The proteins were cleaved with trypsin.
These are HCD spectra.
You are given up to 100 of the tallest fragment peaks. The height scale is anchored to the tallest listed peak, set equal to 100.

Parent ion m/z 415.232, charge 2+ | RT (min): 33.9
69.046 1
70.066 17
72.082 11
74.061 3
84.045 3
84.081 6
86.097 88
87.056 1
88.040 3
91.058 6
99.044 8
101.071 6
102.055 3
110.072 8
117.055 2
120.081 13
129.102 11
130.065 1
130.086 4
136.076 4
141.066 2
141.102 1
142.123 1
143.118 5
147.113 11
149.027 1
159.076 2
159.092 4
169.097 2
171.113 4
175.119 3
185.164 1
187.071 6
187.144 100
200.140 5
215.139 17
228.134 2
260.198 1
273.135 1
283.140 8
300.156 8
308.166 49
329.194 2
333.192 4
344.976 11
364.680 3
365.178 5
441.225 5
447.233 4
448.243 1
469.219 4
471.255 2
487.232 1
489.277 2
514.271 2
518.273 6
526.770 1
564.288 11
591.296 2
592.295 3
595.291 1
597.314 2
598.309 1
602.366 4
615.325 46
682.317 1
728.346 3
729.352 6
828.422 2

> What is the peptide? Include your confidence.
TIPANWK - 98%

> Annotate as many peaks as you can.
  187.144 a2
  86.097 immonium L/I
  308.166 y5^2
  615.325 y5
  215.139 b2
  70.066 immonium P
  129.102 y1-18
  147.113 y1
  283.140 PAN internal
  84.081 immonium K-17
  518.273 y4
  447.233 y3
  333.192 y2
  159.092 immonium W
  130.086 y1-17
  469.219 PANW internal
  74.061 a1
  169.097 PA internal
  87.056 immonium N
  141.102 PA-28 internal

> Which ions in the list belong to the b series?
b2.

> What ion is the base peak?
At m/z 187.144 the ion is a2, which denotes the first 2 residues (TI), charge 1+, minus CO.